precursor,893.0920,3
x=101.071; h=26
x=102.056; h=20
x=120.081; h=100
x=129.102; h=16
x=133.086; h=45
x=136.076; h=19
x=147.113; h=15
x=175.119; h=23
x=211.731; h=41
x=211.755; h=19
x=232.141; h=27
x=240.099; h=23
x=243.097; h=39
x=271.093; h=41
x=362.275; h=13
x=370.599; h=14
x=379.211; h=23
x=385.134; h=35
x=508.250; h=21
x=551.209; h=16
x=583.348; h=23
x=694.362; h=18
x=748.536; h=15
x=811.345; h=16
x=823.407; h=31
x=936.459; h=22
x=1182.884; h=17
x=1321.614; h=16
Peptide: (+26)-DENPSIELGDFIEQQIESVEFGR - uncertain, 40%
Annotated peaks: imm(Q) at 101.07, imm(E) at 102.06, imm(F) at 120.08, y1 at 175.12, y2 at 232.14, a2 at 243.10, b2 at 271.09, y3 at 379.21, b3 at 385.13, y4 at 508.25, b5-H2O at 551.21, y6 at 694.36, b7 at 811.35, y7 at 823.41, y11 at 1321.61

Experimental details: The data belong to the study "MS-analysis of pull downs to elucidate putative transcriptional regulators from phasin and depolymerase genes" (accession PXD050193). The sample under study is from Cupriavidus necator H16. Promoter pull-down assays with crude protein extracts of a Ralstonia eutropha (Cupriavidus necator) H16-derived PHA copolymer-producing strain were used to find putative transcriptional regulators of the phasin gene phaP1 and the depolymerase genes phaZ3 and phaZ5. Extracts came from the growth phase (24 h, basal PHA) and the PHA-accumulation phase (72 h) on canola oil. The sample: strain: Re2058/pCB113 (derived from H16); material: promoter pull-down eluate from crude protein extract; medium: mineral salts medium with canola oil and urea; treatment: promoter DNA pull-down. Proteins were proteolysed with trypsin. MS/MS acquired on Q Exactive HF. Processing: isotope clusters collapsed and converted to charge 1; other peaks left as measured.